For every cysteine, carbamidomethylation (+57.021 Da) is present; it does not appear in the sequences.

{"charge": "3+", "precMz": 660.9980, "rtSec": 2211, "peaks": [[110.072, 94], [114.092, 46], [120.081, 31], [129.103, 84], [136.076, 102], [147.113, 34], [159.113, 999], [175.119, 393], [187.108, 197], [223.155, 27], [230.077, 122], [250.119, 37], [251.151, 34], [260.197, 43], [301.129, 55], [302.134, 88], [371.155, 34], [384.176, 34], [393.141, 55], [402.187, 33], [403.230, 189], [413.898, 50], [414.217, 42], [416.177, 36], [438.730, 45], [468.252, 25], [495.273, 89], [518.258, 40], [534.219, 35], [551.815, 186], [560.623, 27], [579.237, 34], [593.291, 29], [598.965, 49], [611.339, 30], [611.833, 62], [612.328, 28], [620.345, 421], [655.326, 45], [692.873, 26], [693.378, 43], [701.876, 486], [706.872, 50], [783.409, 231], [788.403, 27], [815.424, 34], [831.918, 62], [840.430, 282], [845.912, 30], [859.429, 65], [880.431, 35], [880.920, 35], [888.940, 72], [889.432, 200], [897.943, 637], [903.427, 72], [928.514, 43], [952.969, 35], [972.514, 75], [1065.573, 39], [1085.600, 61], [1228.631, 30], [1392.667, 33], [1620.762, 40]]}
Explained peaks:
  110.072 imm H
  136.076 imm Y
  159.113 a_2
  175.119 y_1
  187.108 b_2
  223.155 HL-CO internal
  230.077 DN internal
  251.151 HL internal
  301.129 YH internal
  302.134 b_3
  393.141 DNY internal
  403.230 y_3
  414.217 YHL internal
  416.177 b_4
  438.730 y_7++
  495.273 y_8++
  518.258 y_4
  551.815 y_9++
  560.623 y_13+++
  579.237 b_5
  598.965 y_14+++
  611.339 y_10-H2O++
  611.833 y_10-NH3++
  620.345 y_10++
  655.326 parent-NH3+++
  692.873 y_11-H2O++
  693.378 y_11-H2O++ 13C
  701.876 y_11++
  783.409 y_12++
  831.918 y_13-NH3++
  840.430 y_13++
  859.429 y_7-NH3
  888.940 y_14-H2O++
  889.432 y_14-NH3++
  897.943 y_14++
  972.514 y_8-NH3
  1085.600 y_9-NH3
Peptide candidates: {"SVDNYYHLLTTRDLDR": "99%"}
PTMs: none | Molecular formula: C86H133N25O29 | Error: +1.0 ppm | Measured neutral mass: 1979.972 Da

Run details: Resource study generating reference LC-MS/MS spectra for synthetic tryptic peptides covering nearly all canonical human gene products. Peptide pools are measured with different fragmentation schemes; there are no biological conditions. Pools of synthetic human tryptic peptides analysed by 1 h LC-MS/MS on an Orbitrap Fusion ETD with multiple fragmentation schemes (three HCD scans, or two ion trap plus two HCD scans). The sample: run type: standard. The technique used to fragment the peptides was HCD. These are synthetic peptides, not a digest.